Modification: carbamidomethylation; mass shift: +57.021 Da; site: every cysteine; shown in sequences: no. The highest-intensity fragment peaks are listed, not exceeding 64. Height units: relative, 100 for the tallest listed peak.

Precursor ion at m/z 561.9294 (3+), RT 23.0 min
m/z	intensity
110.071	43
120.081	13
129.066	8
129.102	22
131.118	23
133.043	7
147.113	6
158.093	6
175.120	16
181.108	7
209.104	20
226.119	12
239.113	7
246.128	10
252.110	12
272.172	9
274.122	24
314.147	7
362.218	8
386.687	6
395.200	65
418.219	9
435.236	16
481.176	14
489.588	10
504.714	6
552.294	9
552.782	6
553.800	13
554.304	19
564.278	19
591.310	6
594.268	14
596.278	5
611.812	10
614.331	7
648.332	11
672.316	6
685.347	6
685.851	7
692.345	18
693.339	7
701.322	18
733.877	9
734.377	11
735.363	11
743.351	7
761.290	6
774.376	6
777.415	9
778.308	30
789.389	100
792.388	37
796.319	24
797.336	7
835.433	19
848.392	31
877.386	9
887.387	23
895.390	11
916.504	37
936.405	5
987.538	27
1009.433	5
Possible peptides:
1) NHNDLN[Deamidated]SVPQEPYR	0.95
Modified residues: deamidation on N6
Elemental formula: C71H106N22O26
Precursor error: +0.9 ppm
Matched intensity: 42%
Backbone bonds with an ion: 9 of 13
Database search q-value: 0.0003
Taxon: Mus musculus
Residues the ladder does not order: N1-H2, N3-D4, N6-S7, P12-Y13
Ions assigned: immonium H 110.07; y1-NH3 158.09; y1 175.12; PQ internal 226.12; b2 252.11; y6-NH3++ 386.69; y6++ 395.20; y3 435.24; b4 481.18; y4 564.28; b5 594.27; y5 692.35; b7-H2O 778.31; y6 789.39; b7 796.32; b8-H2O 877.39; b8 895.39

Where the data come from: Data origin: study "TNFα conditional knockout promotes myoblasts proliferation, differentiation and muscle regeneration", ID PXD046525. The sample derives from Mus musculus. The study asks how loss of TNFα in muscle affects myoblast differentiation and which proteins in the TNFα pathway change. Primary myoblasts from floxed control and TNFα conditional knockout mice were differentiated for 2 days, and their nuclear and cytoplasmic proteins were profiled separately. Conditions of this sample: material: primary myoblasts; genotype: floxed control (Tnf flox); time: 2 days differentiation; extract: cytoplasmic protein fraction. The digestion used trypsin. The instrument was Orbitrap Exploris 480, and the fragmentation method was HCD.